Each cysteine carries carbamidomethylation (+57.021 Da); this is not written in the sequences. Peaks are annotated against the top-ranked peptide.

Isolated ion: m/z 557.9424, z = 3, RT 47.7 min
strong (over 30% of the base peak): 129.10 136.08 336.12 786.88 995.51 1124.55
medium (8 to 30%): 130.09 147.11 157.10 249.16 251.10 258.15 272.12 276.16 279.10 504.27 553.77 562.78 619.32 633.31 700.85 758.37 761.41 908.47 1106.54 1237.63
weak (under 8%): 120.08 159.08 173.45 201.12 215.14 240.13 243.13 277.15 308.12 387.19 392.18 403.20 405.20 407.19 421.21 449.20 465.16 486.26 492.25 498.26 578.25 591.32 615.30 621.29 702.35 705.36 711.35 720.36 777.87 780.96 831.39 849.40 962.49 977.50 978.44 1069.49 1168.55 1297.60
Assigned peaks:
147.11,y1 +K
276.16,y2 +E
405.20,y3 +E
504.27,y4 +V
633.31,y5 +E
761.41,y6 +K
908.47,y7 +F
995.51,y8 +S
498.26,y8^2
1124.55,y9 +E
562.78,y9^2
1237.63,y10 +I
619.32,y10^2
700.85,y11^2 +Y
758.37,y12^2 +D
786.88,y13^2 +G
157.10,b2 +VG
272.12,b3 +D
1168.55,b10
130.09,y1-NH3
258.15,y2-H2O
387.19,y3-H2O
486.26,y4-H2O
615.30,y5-H2O
977.50,y8-H2O
1106.54,y9-H2O
553.77,y9-H2O^2
777.87,y13-H2O^2
129.10,a2
215.14,int. IE-CO
243.13,int. IE
249.16,int. YI-CO
251.10,int. DY-CO
277.15,int. YI
279.10,int. DY
336.12,int. GDY
392.18,int. DYI
449.20,int. GDYI
492.25,int. ESFK
120.08,immonium F
136.08,immonium Y
Match: VGDYIESFKEVEEK 0.99
PTMs: none
Mass error: +0.9 ppm
Matched intensity: 89%
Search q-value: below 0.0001
Neutral mass: 1670.805 Da

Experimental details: Species in the dataset: Sulfurospirillum multivorans and Sulfurospirillum cavolei NBRC 109482. Sample conditions: material: cells; extract: crude extract, short SDS gel cleanup. Protease: trypsin. These are HCD spectra acquired on Orbitrap Fusion.